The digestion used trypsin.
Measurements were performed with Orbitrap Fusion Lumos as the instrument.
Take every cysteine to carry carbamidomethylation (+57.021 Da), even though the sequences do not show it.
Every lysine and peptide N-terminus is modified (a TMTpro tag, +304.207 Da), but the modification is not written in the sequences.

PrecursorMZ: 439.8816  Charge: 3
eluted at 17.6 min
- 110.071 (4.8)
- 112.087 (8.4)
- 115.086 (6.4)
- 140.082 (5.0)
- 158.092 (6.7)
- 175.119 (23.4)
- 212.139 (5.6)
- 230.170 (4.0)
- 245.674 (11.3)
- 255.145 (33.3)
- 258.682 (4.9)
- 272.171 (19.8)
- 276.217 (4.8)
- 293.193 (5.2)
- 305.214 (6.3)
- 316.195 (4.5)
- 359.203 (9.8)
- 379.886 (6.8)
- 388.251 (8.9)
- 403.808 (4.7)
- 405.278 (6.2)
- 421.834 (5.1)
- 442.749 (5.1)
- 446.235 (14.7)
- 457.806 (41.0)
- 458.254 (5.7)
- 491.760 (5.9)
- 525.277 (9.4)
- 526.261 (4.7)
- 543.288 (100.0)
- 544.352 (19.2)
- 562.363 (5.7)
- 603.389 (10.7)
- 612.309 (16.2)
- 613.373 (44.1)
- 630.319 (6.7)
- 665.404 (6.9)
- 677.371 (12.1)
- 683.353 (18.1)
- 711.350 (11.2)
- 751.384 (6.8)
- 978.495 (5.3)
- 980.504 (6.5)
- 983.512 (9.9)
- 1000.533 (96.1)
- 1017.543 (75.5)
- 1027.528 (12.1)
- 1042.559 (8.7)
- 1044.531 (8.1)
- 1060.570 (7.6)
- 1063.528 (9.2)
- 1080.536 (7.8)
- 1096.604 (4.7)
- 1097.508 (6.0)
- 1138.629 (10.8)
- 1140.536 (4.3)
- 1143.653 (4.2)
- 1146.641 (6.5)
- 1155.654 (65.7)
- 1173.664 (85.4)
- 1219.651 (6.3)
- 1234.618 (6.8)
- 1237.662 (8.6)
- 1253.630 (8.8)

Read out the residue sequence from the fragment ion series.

Precursor m/z = 439.8816, charge = 3+, neutral mass = 1316.623 Da.

Start at 19.018 (water plus a proton) and follow the y series from the C-terminus:
y1 175.119: +156.101 = R
y2 272.171: +97.052 = P
y3 359.203: +87.032 = S
y4 446.235: +87.032 = S
y5 543.288: +97.053 = P
Gap between the last y ion and the whole peptide (MH+): 774.34 = an unassigned stretch

The steps fix <774.34>PSSPR, where a mass stands for residues that they leave open.

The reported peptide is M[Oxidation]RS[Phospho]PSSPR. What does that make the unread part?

The gap of 774.34 is [TMTpro]-M[Oxidation]RS[Phospho], calculated 774.342.
Total: 1316.623 Da calculated, 1316.623 Da from the precursor.

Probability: 99%
Annotation: immonium R-NH3 at 112.09; y1-NH3 at 158.09; y1 at 175.12; y2-NH3 at 255.15; y2 at 272.17; whole tag at 305.21; y3 at 359.20; y4 at 446.24; y5-H2O at 525.28; y5-NH3 at 526.26; y5 at 543.29; b2-CH4SO at 544.35; y6-H3PO4 at 612.31; b3-H3PO4 at 677.37; b3-CH4SO at 711.35